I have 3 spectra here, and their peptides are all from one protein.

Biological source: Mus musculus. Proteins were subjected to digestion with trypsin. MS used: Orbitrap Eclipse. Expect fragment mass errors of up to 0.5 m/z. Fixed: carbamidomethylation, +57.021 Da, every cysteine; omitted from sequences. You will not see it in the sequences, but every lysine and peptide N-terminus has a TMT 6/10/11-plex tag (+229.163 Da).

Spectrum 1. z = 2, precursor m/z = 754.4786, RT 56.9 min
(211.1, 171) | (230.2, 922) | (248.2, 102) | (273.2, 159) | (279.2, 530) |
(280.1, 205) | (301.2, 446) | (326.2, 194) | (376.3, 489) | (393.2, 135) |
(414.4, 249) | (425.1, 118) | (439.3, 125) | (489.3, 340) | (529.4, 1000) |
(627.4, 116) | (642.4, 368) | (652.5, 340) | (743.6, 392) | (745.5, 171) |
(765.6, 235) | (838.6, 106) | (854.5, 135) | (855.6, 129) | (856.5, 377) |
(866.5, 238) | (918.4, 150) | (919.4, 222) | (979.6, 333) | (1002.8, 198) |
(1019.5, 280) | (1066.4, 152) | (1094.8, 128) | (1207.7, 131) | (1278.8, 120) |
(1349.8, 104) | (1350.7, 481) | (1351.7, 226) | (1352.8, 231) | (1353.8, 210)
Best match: ALDLTLYLK [99%]
Ions assigned:
* 273.2 = a1
* 301.2 = b1
* 376.3 = y1
* 414.4 = b2
* 489.3 = y2
* 529.4 = b3
* 642.4 = b4
* 652.5 = y3
* 743.6 = b5
* 745.5 = prec-H2O²⁺
* 765.6 = y4
* 838.6 = b6-H2O
* 856.5 = b6
* 866.5 = y5
* 979.6 = y6
* 1019.5 = b7
* 1094.8 = y7
* 1207.7 = y8

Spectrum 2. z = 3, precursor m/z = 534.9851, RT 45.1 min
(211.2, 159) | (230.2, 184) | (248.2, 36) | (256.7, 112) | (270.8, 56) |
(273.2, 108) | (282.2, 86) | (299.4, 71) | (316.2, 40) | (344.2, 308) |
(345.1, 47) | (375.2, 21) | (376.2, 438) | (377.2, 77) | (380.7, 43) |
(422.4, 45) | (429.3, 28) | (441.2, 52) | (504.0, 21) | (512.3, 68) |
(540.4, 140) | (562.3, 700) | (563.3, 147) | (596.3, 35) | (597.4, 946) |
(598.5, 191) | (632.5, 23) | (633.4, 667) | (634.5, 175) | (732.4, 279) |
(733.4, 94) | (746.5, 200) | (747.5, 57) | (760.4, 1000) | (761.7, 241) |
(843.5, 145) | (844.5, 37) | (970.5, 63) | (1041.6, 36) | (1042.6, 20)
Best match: NPVGYPLAWK [99%]
Ions assigned:
* 282.2 = y2²⁺
* 316.2 = a1
* 344.2 = b1
* 376.2 = y1
* 377.2 = y1 13C
* 380.7 = b5²⁺
* 422.4 = y5²⁺
* 429.3 = b6²⁺
* 441.2 = b2
* 504.0 = y6²⁺
* 540.4 = b3
* 562.3 = y2
* 563.3 = y2 13C
* 597.4 = b4
* 598.5 = b4 13C
* 633.4 = y3
* 634.5 = y3 13C
* 732.4 = a5
* 746.5 = y4
* 747.5 = y4 13C
* 760.4 = b5
* 843.5 = y5
* 844.5 = y5 13C
* 970.5 = b7
* 1041.6 = b8
* 1042.6 = b8 13C

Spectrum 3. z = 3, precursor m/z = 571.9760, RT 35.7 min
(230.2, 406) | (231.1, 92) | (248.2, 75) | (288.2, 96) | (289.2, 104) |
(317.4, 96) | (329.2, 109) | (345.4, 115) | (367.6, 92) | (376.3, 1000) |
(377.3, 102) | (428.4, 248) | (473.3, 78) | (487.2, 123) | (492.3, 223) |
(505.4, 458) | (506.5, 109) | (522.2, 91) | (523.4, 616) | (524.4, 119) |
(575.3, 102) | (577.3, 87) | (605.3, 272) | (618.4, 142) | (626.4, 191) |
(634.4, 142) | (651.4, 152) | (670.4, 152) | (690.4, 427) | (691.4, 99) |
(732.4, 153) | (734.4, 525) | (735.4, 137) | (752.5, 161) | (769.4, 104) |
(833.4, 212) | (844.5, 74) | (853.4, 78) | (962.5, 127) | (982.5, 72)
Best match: DM(ox)IEVETQFK [99%]
Ions assigned:
* 376.3 = y1
* 377.3 = y1 13C
* 492.3 = b2
* 505.4 = y2-H2O
* 506.5 = y2-H2O 13C
* 523.4 = y2
* 524.4 = y2 13C
* 577.3 = a3
* 605.3 = b3
* 634.4 = y3-NH3
* 651.4 = y3
* 734.4 = b4
* 752.5 = y4
* 833.4 = b5
* 962.5 = b6

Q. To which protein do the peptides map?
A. Endoplasmic reticulum aminopeptidase 1 (Erap1, Q9EQH2).

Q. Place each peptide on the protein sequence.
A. ALDLTLYLK (646-654), DMIEVETQFK (680-689), NPVGYPLAWK (831-840).

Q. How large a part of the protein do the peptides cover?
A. Covered: 29 of 930 residues = 3%.